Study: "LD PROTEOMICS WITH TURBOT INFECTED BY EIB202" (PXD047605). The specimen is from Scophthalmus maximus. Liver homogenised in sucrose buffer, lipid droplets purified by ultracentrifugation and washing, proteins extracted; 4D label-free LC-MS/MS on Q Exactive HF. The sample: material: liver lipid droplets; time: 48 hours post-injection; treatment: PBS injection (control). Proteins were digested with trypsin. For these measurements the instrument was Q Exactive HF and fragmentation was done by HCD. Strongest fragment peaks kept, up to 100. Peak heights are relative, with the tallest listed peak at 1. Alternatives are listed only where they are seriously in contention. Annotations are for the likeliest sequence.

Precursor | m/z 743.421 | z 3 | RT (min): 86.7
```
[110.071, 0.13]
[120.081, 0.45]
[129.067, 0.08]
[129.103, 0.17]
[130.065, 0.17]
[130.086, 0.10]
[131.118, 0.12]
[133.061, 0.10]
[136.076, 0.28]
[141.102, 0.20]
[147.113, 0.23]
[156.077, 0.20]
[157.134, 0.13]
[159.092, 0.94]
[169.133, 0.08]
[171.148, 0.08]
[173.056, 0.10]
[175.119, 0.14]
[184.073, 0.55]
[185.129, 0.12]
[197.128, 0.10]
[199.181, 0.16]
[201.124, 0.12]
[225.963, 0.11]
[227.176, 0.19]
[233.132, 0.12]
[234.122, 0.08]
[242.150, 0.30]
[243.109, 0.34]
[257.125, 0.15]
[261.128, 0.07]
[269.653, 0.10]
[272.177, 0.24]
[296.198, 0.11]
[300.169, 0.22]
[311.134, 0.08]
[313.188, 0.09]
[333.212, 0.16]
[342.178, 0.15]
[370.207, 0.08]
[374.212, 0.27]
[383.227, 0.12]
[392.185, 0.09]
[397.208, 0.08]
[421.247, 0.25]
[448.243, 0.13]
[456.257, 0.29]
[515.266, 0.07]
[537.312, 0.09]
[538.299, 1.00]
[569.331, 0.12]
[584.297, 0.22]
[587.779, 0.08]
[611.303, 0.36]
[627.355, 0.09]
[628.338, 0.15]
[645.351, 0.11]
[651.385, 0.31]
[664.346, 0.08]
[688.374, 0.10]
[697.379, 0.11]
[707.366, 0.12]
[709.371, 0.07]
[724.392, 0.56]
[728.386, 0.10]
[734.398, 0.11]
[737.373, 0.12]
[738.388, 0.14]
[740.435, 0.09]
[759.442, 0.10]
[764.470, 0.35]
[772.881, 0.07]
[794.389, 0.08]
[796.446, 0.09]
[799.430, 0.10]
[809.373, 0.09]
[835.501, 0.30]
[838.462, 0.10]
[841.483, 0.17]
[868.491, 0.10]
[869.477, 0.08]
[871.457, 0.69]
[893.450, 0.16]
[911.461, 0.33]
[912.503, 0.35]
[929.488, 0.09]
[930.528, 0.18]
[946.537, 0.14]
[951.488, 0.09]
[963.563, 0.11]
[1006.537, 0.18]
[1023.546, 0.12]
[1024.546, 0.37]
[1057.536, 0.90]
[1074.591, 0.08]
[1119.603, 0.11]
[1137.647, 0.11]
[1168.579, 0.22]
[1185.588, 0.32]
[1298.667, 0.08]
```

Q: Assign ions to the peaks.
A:
mz,ion
156.077,y1
243.109,y2
342.178,y3
538.299,y5
269.653,y5++
651.385,y6
764.470,y7
835.501,y8
963.563,y9
300.169,b2
515.266,b5
796.446,b8
911.461,b9
1024.546,b10
946.537,y9-NH3
1074.591,y10-NH3
537.312,y10-H2O++
893.450,b9-H2O
1006.537,b10-H2O
272.177,a2
296.198,internal-PVV
313.188,internal-QAL
370.207,internal-LQQ
383.227,internal-PVVS
397.208,internal-PIAD
110.071,immonium H
159.092,immonium W

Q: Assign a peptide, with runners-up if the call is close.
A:
1. LWTGGPIADILQQALLPVVSH (confident, 99%)

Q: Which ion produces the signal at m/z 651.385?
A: m/z 651.385 corresponds to y6, i.e. the last 6 residues (LPVVSH), charge 1+.

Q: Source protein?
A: pancreatic elastase II (F2P81_011751, A0A6A4SUT5), residues 161 to 181; number of other genes with the same peptide: 2.

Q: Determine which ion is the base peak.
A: m/z 538.299 is identified as y5, representing the last 5 residues (PVVSH), charge 1+.

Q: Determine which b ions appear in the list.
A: b2, b5, b8, b9 and b10.